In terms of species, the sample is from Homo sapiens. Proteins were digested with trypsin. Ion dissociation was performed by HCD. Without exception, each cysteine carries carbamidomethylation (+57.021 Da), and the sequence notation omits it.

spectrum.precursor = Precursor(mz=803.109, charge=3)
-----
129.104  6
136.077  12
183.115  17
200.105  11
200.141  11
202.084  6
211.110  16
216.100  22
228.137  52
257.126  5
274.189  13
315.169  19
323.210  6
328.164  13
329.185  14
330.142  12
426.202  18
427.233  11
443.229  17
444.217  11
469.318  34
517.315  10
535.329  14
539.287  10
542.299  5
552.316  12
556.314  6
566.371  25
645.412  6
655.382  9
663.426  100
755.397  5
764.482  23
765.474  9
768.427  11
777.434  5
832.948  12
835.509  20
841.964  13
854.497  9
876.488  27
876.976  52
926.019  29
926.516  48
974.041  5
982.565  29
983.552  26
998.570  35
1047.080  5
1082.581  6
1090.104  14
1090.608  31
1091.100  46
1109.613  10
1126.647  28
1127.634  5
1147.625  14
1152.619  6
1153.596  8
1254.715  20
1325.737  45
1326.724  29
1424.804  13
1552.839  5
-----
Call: INSQLVAQQ(deam)VAQQYATPPPPKK - moderate, 70%; alternatively INSQLVAQ(deam)QVAQQYATPPPPKK - very low, 25%
Protein match: RING1 and YY1-binding protein (RYBP, Q8N488)
Location: 57-78
Protein's organism: Homo sapiens
Observed mass: 2406.305 Da
Fragment assignments, assuming the first: [(129.104, "y1-H2O"), (136.077, "Y immonium"), (200.105, "internal AQ"), (200.141, "a2"), (202.084, "internal NS"), (211.110, "b2-NH3"), (216.100, "internal SQ"), (228.137, "b2"), (257.126, "internal QQ"), (315.169, "b3"), (323.210, "internal PPK"), (328.164, "internal AQQ"), (329.185, "internal SQL"), (330.142, "internal NSQ"), (426.202, "b4-NH3"), (427.233, "internal VAQQ"), (443.229, "b4"), (469.318, "y4"), (517.315, "internal PPPPK"), (539.287, "b5-NH3"), (556.314, "b5"), (566.371, "y5"), (655.382, "b6"), (663.426, "y6"), (764.482, "y7"), (768.427, "y14-H2O++"), (777.434, "y14++"), (832.948, "y15-NH3++"), (835.509, "y8"), (876.976, "y16++"), (926.516, "y17++"), (974.041, "y18-H2O++"), (998.570, "y9"), (1047.080, "y19++"), (1082.581, "b10"), (1090.608, "y20++"), (1091.100, "y20++ isotope"), (1109.613, "y10-NH3"), (1126.647, "y10"), (1147.625, "y21++"), (1254.715, "y11"), (1325.737, "y12"), (1424.804, "y13")]